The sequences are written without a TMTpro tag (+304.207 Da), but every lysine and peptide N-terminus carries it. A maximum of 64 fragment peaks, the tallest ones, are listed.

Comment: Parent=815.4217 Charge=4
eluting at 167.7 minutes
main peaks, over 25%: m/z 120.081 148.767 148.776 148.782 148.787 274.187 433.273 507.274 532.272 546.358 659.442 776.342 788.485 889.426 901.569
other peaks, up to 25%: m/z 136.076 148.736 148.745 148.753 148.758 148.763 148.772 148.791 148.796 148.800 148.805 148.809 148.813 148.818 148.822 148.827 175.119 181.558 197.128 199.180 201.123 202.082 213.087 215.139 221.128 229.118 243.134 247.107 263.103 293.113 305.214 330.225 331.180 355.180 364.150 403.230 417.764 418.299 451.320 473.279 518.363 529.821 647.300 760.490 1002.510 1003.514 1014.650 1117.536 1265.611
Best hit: QILEILNSTGVEYETFDILEDEEVR - 99%
Mods: only the fixed ones
Mass error: +1.9 ppm
Share of listed intensity explained: 52%
From protein: Glutaredoxin-3 (GLRX3, O76003)
Position in protein: 266-290
Neutral mass: 3257.658 Da
Order not shown by the fragments: N7-F16
Peak annotations:
imm F 120.081
imm Y 136.076
y1+ 175.119
internal VE-CO 201.123
internal NS 202.082
internal LE-CO 215.139
internal VE 229.118
internal LE 243.134
internal FD 263.103
y2+ 274.187
internal EY 293.113
tag ion 305.214
internal TFD 364.150
y3+ 403.230
b1+ 433.273
a2+ 518.363
y4+ 532.272
b2+ 546.358
y5+ 647.300
b3+ 659.442
a4+ 760.490
y6+ 776.342
b4+ 788.485
y7+ 889.426
b5+ 901.569
y8+ 1002.510
y8+ M+1 1003.514
b6+ 1014.650
y9+ 1117.536

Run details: Source organism: Homo sapiens. HEK293T lysate (10–20 µg) treated with compounds (50 µM, 1 h), DBIA probe labelling, SP3 one-pot digestion (Lys-C/trypsin), TMT 18-plex labelling, streptavidin enrichment of probe-labelled cysteine peptides, fractionation, Orbitrap Eclipse LC-MS/MS. Recorded for this sample: strain: HEK293T; material: cell lysate; extract: DBIA-labelled cysteine peptides, streptavidin enrichment. The digesting enzyme was trypsin. Instrument: Orbitrap Eclipse; fragmentation: HCD.